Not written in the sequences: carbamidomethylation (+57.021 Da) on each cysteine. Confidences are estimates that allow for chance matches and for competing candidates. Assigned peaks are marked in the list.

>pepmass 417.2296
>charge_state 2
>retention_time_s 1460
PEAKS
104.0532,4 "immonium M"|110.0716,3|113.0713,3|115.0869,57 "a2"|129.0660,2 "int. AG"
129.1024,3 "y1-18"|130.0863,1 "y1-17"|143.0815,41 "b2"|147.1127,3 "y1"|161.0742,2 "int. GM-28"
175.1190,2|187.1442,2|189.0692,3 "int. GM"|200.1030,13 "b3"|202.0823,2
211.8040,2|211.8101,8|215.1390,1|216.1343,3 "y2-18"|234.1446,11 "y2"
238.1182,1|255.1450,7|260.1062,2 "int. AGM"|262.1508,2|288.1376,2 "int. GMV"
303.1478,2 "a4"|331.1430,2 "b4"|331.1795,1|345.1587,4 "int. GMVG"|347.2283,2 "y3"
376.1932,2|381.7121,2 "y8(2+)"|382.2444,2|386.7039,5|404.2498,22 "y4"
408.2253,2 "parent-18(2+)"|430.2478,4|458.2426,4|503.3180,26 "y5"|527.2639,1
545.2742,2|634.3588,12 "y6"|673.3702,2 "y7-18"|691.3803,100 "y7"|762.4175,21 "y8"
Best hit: AAGMVGLSK, secure, 99%
Modifications: none | Theoretical neutral mass: 832.4477 Da | Intensity explained: 87% | Source protein: Transcriptional activator MN1 (MN1, Q10571) | Residues: 279-287 | Protein's organism: Homo sapiens | Order not shown by the fragments: none

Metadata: Organism of origin: Homo sapiens. U2OS cells expressing lysine-deficient SUMO (K0-SUMO); SUMO-conjugated proteins purified, digested with Lys-C, SUMO-modified peptides enriched, measured unfractionated and in fractions F0-F6 on a Q Exactive HF. The sample: strain: U2OS; material: cells; extract: SUMO-modified peptides enriched; method: Q Exactive HF, fractionated; fraction: fraction 4. Fragmentation | HCD.